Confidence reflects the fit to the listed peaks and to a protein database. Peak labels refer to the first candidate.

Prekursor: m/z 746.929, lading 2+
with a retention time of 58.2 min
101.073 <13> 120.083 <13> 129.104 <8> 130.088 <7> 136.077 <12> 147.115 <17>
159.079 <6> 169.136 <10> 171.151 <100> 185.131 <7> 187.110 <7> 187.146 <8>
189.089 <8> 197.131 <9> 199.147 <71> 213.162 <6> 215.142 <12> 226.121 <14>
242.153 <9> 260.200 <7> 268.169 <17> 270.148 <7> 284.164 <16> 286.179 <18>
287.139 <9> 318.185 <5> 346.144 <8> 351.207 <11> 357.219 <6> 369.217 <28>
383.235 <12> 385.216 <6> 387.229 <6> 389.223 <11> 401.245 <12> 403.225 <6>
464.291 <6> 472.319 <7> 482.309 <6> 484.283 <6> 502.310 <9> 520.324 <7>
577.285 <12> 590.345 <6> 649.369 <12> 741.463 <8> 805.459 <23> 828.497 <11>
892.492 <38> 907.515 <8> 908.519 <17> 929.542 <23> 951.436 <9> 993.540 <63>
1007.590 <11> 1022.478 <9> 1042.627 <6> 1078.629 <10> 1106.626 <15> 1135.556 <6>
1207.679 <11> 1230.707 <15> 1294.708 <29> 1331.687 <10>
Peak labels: 147.115 -> y1 +K, 260.200 -> y2 +L, 520.324 -> y4 +M[Oxidation]L, 649.369 -> y5 +E, 805.459 -> y7 +GV, 892.492 -> y8 +S, 993.540 -> y9 +T, 1106.626 -> y10 +L, 1207.679 -> y11 +T, 1294.708 -> y12 +S, 199.147 -> b2 +VV, 286.179 -> b3 +S, 387.229 -> b4 +T, 129.104 -> y1-H2O, 130.088 -> y1-NH3, 502.310 -> y4-H2O, 741.463 -> y7-CH4SO, 828.497 -> y8-CH4SO, 929.542 -> y9-CH4SO, 1042.627 -> y10-CH4SO, 1230.707 -> y12-CH4SO, 268.169 -> b3-H2O, 369.217 -> b4-H2O, 171.151 -> a2, 187.110 -> int. VS, 187.146 -> int. TL-CO, 189.089 -> int. ST, 197.131 -> int. TL-H2O, 215.142 -> int. TL, 401.245 -> int. VSTL, 403.225 -> int. STLT
Call: VVSTLTSGVEM[Oxidation]LLK, probability 99%
Modifications: oxidation on M11; Molecular formula: C65H117N15O22S; Matched intensity: 67%; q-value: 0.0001; Observed mass: 1491.843 Da; Stretches of unproven order: G8-V9, M11-L12

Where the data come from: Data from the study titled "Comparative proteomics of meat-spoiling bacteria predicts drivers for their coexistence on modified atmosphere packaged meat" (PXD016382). Experimental condition: material: bacterial cells; medium: meat simulation medium; time: exponential growth phase. The proteins underwent trypsin digestion. Data were collected with HCD fragmentation on Q Exactive HF-X.